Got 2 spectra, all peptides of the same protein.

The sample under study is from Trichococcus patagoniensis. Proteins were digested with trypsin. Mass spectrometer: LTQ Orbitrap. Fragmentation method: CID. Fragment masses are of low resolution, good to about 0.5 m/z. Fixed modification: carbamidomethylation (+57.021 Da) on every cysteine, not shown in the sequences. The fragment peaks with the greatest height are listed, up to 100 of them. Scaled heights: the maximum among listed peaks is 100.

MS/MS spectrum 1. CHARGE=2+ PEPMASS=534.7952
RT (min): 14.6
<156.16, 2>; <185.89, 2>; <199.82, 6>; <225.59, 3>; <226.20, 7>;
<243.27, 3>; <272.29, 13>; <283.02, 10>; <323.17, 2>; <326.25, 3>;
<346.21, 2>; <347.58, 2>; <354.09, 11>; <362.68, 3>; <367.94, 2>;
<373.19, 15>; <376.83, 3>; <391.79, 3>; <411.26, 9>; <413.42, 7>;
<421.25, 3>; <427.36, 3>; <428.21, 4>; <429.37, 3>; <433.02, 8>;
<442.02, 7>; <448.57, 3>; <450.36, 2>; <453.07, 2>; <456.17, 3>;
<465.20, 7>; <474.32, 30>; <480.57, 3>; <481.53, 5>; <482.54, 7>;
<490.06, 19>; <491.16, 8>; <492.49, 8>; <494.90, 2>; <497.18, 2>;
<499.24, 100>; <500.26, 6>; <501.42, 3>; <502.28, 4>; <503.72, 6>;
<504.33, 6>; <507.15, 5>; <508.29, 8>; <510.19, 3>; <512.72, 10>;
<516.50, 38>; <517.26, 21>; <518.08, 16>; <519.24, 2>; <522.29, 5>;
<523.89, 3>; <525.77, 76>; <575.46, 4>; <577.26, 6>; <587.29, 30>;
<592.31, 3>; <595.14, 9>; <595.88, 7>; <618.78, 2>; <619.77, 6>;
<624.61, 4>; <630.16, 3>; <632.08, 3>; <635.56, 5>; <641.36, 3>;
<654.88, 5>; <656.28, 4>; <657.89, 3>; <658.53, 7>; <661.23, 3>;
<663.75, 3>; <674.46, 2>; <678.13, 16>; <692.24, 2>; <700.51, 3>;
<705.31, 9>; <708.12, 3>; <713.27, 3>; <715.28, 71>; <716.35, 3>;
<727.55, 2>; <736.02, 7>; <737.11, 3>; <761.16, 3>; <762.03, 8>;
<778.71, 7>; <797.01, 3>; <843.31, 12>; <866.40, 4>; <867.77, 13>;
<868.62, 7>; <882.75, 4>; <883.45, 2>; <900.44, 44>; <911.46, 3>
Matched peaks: 226.20 (b3), 272.29 (y2), 354.09 (b4), 373.19 (y3), 411.26 (b5), 465.20 (b6-NH3), 474.32 (y4), 499.24 (y10^2), 525.77 (precursor-H2O^2), 577.26 (b7-H2O), 587.29 (y5), 595.14 (b7), 715.28 (y7), 716.35 (y7 iso1), 843.31 (y8), 900.44 (y9)
Call: APGQGALTTPR
Match probability: 0.99

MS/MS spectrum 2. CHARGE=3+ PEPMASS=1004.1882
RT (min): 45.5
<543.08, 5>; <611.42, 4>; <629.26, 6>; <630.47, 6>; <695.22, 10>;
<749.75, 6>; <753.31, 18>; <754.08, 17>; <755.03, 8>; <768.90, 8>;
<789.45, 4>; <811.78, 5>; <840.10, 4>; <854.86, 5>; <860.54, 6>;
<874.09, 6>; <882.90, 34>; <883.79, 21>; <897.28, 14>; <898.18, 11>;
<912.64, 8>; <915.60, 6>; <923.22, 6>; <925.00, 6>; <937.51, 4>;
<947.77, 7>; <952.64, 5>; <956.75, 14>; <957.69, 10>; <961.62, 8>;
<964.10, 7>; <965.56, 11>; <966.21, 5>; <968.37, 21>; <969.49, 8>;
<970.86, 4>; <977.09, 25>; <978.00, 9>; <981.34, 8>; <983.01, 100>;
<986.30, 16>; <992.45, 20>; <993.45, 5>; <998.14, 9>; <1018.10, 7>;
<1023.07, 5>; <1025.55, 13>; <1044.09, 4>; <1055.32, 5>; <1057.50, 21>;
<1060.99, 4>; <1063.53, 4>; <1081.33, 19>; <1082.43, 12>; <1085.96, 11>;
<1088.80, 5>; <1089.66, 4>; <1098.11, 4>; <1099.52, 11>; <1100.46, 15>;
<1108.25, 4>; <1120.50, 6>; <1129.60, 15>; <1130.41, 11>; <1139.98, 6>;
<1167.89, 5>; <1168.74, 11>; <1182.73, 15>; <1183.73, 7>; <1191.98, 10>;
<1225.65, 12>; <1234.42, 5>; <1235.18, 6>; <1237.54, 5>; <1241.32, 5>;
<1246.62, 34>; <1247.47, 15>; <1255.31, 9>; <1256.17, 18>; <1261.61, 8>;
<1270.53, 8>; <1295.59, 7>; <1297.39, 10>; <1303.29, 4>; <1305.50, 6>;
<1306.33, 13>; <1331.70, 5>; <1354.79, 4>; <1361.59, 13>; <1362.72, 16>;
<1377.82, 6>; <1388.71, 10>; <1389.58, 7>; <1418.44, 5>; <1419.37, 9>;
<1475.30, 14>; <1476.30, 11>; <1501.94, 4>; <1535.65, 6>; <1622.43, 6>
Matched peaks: 543.08 (y5), 629.26 (b5), 753.31 (y7), 811.78 (y15^2), 882.90 (b15^2), 897.28 (y9), 965.56 (y18^2), 968.37 (b8), 969.49 (b8 iso1), 981.34 (y10-NH3), 1057.50 (b18^2), 1081.33 (b9), 1082.43 (b9 iso1), 1085.96 (b19^2), 1099.52 (y11), 1129.60 (b20^2), 1191.98 (y22^2), 1225.65 (b11 or b22-H2O^2), 1234.42 (b22^2), 1246.62 (y12), 1247.47 (y12 iso1), 1255.31 (y23^2), 1270.53 (b23^2), 1305.50 (b24^2), 1361.59 (y13), 1388.71 (b12), 1389.58 (b12 iso1), 1535.65 (b13)
Call: KEKDQPEILSGYFNDM[+15.9949]TTGSPLAAIIR
Match probability: 0.99

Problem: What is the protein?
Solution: Chorismate synthase (aroC, A0A2T5IN05).

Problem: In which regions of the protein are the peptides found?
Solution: APGQGALTTPR (48-58), KEKDQPEILSGYFNDMTTGSPLAAIIR (59-85).

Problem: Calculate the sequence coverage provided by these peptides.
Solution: Of 365 residues, they cover 38 (10%).